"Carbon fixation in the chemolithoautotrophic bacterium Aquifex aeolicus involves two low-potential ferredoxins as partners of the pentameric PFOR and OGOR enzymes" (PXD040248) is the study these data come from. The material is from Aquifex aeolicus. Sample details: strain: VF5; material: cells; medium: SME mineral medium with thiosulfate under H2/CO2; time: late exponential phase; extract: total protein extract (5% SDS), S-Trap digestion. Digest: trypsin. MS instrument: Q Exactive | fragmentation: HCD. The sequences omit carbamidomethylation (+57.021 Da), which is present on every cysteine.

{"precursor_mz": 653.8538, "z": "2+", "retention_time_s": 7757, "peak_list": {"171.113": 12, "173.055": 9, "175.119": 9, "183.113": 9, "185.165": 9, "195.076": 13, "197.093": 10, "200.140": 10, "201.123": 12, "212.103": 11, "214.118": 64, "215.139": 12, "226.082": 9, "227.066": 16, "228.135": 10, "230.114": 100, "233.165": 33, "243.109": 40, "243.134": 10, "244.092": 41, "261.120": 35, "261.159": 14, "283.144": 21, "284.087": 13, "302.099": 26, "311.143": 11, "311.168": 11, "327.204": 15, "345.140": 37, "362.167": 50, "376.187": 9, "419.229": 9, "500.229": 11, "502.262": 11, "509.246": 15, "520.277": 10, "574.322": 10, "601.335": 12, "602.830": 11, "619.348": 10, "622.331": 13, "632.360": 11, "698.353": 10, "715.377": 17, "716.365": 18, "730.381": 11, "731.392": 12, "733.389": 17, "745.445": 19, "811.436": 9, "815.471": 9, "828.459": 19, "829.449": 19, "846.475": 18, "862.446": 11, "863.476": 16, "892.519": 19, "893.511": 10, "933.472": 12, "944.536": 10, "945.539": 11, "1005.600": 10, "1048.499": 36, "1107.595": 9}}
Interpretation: VNLTGTFLVTQN
Assignment confidence: confident
Modified residues: none | Theoretical neutral mass: 1305.6929 Da | Mass error: +0.1 ppm | Matched intensity: 39% | Bonds covered: 6 of 11 | From protein: 3-oxoacyl-[acyl-carrier-protein] reductase FabG (fabG, O67610) | Location: 115-126 | Cleavage: one end was not made by the enzyme
Marked peaks: 197.093 b2-NH3, 214.118 b2, 243.109 y2-H2O, 244.092 y2-NH3, 261.120 y2, 327.204 b3, 345.140 y3-NH3, 362.167 y3, 419.229 GTFL internal, 574.322 y5, 715.377 b7-H2O, 716.365 b7-NH3, 733.389 b7, 828.459 b8-H2O, 829.449 b8-NH3, 846.475 b8, 862.446 y8-NH3, 945.539 b9